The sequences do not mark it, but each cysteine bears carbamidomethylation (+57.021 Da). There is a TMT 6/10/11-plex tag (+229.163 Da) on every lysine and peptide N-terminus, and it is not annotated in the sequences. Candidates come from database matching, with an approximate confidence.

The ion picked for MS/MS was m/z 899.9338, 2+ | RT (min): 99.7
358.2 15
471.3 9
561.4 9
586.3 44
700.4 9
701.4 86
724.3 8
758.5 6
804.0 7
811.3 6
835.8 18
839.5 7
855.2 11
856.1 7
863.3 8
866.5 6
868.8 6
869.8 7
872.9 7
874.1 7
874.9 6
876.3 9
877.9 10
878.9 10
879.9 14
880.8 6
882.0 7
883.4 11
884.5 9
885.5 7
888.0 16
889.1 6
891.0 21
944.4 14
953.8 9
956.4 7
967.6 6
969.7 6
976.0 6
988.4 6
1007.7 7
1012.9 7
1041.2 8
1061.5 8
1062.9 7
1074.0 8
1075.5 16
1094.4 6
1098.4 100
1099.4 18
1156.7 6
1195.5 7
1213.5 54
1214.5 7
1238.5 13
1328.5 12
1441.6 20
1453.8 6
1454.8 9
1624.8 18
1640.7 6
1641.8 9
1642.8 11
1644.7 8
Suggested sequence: QIDDGWMYGTVER 99%
Monoisotopic mass: 1797.8559 Da
Precursor error: -1.6 ppm
Bonds covered: 9 of 12
Taxon: Homo sapiens
Measured neutral mass: 1797.853 Da
Order not shown by the fragments: G9-E12
Assigned peaks: 1098.4 is y9 | 701.4 is b4 | 1213.5 is y10 | 586.3 is b3 | 891.0 is parent-H2O++ | 1441.6 is y12 | 1099.4 is y9 isotope | 1624.8 is b12 | 1075.5 is b7 | 358.2 is b1 | 944.4 is b6 | 1238.5 is b8 | 1328.5 is y11 | 855.2 is y7 | 471.3 is b2 | 561.4 is y5 | 724.3 is y6 | 856.1 is y7 isotope | 1195.5 is y10-H2O | 1214.5 is y10 isotope | 758.5 is b5

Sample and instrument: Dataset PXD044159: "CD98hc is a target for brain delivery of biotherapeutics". The analysed material came from Homo sapiens. Protein cleavage by trypsin. MS/MS on Orbitrap Fusion, fragmentation by CID. Fragment m/z values are accurate only to about 0.5.